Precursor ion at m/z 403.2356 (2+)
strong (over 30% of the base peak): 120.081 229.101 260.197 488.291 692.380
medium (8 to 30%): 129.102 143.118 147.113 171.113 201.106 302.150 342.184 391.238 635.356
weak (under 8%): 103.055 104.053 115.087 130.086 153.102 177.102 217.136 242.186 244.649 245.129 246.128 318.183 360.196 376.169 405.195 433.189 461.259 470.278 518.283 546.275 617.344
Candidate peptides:
* LGFPMLK (confidence 0.99)
Calculated monoisotopic mass: 804.4568 Da
Mass error: -0.2 ppm
Intensity explained: 96%
Species: Bacillus subtilis
Order not shown by the fragments: none
Ion assignments: 104.053 = imm M, 120.081 = imm F, 129.102 = y1-H2O+, 130.086 = y1-NH3+, 143.118 = a2+, 147.113 = y1+, 153.102 = b2-H2O+, 171.113 = b2+, 201.106 = internal PM-CO, 217.136 = internal FP-CO, 229.101 = internal PM, 242.186 = y2-H2O+, 244.649 = y4++, 245.129 = internal FP, 260.197 = y2+, 302.150 = internal GFP, 318.183 = b3+, 342.184 = internal PML, 376.169 = internal FPM, 391.238 = y3+, 433.189 = internal GFPM, 470.278 = y4-H2O+, 488.291 = y4+, 518.283 = a5+, 546.275 = b5+, 635.356 = y5+, 692.380 = y6+

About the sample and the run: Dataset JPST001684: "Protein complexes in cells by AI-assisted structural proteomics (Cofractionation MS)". This one is from Bacillus subtilis subsp. subtilis str. 168. Protease used: trypsin. Analysis was carried out on Q Exactive.